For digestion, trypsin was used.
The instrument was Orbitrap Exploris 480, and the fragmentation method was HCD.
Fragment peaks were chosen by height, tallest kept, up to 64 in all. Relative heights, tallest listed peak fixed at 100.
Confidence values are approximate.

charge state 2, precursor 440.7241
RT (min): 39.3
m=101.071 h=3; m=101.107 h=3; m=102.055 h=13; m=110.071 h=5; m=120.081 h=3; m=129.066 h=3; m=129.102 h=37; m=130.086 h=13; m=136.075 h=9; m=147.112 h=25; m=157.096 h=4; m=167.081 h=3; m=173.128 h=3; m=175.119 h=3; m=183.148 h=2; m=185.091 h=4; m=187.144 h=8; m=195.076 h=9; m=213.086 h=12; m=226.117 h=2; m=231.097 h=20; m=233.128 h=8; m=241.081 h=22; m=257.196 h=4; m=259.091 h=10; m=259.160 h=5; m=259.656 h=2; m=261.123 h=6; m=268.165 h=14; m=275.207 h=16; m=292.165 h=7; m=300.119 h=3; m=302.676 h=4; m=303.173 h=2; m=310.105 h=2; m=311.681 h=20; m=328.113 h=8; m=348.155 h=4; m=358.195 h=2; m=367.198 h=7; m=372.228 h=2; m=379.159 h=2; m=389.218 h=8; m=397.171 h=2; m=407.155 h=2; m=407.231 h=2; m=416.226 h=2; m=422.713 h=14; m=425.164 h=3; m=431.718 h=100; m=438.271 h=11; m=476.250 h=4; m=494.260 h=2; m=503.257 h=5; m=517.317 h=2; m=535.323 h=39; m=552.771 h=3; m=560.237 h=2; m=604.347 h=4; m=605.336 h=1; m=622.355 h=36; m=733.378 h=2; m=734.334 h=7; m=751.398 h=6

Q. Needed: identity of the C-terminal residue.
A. K (lysine).

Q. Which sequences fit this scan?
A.
- EESPYKK (near certain, 99%)

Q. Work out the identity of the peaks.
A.
431.72 → precursor-H2O(2+)
535.32 → y4
129.10 → y1-H2O
622.36 → y5
147.11 → y1
241.08 → b2-H2O
311.68 → y5(2+)
231.10 → a2
275.21 → y2
268.17 → y4(2+)
130.09 → y1-NH3
102.06 → a1
438.27 → y3
259.09 → b2
136.08 → imm(Y)
389.22 → internal-PYK
328.11 → b3-H2O
233.13 → internal-PY-CO
734.33 → b6
292.17 → internal-YK
367.20 → y6-H2O(2+)
751.40 → y6
261.12 → internal-PY
157.10 → internal-SP-CO
476.25 → internal-SPYK
604.35 → y5-H2O
348.16 → internal-SPY
185.09 → internal-SP
302.68 → y5-H2O(2+)
257.20 → y2-H2O
425.16 → b4-H2O
167.08 → internal-SP-H2O
101.11 → imm(K)

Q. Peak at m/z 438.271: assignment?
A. The peak at m/z 438.271 is y3: the last 3 residues (YKK), charge 1+.

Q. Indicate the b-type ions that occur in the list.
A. b2 and b6.

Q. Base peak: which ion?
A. m/z 431.718 corresponds to precursor-H2O(2+), i.e. the whole peptide after loss of water.